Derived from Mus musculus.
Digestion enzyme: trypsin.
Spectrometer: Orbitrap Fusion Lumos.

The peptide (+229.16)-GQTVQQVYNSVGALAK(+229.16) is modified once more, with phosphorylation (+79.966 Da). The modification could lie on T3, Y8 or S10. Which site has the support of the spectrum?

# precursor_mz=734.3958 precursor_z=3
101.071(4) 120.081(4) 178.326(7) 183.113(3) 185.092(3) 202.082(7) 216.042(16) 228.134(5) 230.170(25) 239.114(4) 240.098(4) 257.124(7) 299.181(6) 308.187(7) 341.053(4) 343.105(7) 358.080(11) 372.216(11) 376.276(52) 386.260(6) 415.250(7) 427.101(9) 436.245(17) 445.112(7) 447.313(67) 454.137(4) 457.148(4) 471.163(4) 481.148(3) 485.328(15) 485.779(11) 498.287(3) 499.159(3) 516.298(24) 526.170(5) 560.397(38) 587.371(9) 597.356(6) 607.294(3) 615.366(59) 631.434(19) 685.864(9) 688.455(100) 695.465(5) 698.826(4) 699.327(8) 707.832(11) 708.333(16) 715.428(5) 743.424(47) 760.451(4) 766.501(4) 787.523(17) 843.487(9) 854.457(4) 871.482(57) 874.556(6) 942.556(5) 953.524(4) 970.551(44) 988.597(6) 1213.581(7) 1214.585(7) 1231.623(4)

Site = Y8; peptide = (+229.16)-GQTVQQVY(+79.97)NSVGALAK(+229.16). Take y7 at 874.556, y8 at 988.597 and b8 at 1213.581: this evidence fits Y8 and not S10. Putting the modification on Y8 matches b4 at 615.366, b5 at 743.424 and b6 at 871.482; putting it on T3 does not.

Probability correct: 99%
Identified fragments: 101.071 (imm Q), 202.082 (int(NS)), 216.042 (imm Y(ph)), 228.134 (int(VQ)), 230.170 (cleaved tag), 257.124 (int(QQ)), 343.105 (int(VY(+79.97))), 358.080 (int(Y(+79.97)N)), 376.276 (y1), 415.250 (b2), 427.101 (int(Y(+79.97)NS-H2O)), 445.112 (int(Y(+79.97)NS)), 447.313 (y2), 457.148 (int(VY(+79.97)N)), 471.163 (int(QVY(+79.97))), 498.287 (b3-H2O), 516.298 (b3), 560.397 (y3), 587.371 (a4), 597.356 (b4-H2O), 615.366 (b4), 631.434 (y4), 688.455 (y5), 715.428 (a5), 743.424 (b5), 787.523 (y6), 843.487 (a6), 854.457 (b6-NH3), 871.482 (b6), 874.556 (y7), 942.556 (a7), 953.524 (b7-NH3), 970.551 (b7), 988.597 (y8), 1213.581 (b8), 1214.585 (b8 isotope), 1231.623 (y9)